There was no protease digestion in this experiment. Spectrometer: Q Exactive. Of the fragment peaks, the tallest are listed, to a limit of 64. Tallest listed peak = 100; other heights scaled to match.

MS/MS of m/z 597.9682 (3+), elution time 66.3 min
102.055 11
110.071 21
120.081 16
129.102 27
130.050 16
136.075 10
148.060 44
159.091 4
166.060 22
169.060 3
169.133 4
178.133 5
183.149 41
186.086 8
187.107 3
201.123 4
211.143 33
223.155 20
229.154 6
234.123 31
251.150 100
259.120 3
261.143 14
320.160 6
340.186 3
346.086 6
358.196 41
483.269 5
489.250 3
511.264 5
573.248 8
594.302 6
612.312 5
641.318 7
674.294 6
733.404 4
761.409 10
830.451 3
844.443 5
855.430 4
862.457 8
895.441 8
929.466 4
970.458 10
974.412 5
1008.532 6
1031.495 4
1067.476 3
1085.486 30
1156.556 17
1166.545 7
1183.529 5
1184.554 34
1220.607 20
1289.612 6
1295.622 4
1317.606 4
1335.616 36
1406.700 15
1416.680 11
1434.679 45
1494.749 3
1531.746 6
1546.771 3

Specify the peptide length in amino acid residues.
Residue count: 16.

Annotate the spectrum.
{"148.060": "y1 +E", "261.143": "y2 +L", "358.196": "y3 +P", "1031.495": "y9", "251.150": "b2 +LH", "761.409": "b7", "862.457": "b8 +T", "1220.607": "b11 +KDD", "1335.616": "b12 +D", "1434.679": "b13 +V", "1531.746": "b14 +P", "130.050": "y1-H2O", "340.186": "y3-H2O", "844.443": "b8-H2O", "1317.606": "b12-H2O", "1416.680": "b13-H2O", "223.155": "a2", "1406.700": "a13", "183.149": "PL-CO internal", "211.143": "PL internal", "346.086": "DDD internal", "511.264": "PLGGW internal", "612.312": "PLGGWT internal", "102.055": "imm(E)", "110.071": "imm(H)", "159.091": "imm(W)"}

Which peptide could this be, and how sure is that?
1) LHPLGGWTKDDDVPLE (0.99)

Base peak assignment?
m/z 251.150: b2, the first 2 residues (LH), charge 1+.